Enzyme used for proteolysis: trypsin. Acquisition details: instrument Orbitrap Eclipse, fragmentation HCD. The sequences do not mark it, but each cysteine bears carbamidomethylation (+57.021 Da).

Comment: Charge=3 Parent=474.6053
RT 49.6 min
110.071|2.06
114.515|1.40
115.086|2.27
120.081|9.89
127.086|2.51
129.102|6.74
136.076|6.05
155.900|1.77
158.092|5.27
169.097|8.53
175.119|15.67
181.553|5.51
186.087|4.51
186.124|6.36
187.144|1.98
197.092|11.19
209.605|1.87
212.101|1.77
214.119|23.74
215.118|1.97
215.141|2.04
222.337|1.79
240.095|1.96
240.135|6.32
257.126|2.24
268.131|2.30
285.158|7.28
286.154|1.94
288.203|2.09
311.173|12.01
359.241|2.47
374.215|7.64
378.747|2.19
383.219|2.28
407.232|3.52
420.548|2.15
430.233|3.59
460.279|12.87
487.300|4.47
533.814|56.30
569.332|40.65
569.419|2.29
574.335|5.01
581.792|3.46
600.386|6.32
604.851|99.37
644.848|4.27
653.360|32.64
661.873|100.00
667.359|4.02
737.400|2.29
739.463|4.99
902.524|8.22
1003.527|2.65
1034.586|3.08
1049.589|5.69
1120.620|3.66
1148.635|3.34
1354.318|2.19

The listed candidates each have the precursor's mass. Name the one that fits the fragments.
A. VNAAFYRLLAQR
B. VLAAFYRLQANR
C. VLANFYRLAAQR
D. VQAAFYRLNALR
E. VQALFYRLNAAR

Result: A, VNAAFYRLLAQR.

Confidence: secure
Assignments: 175.119 y1, 374.215 y3, 487.300 y4, 600.386 y5, 378.747 y6++, 460.279 y7++, 533.814 y8++, 569.332 y9++, 604.851 y10++, 661.873 y11++, 214.119 b2, 285.158 b3, 158.092 y1-NH3, 286.154 y2-NH3, 739.463 y6-NH3, 902.524 y7-NH3, 1049.589 y8-NH3, 653.360 y11-NH3++, 197.092 b2-NH3, 268.131 b3-NH3, 186.124 a2, 186.087 int(NA), 257.126 int(NAA), 120.081 immonium F, 136.076 immonium Y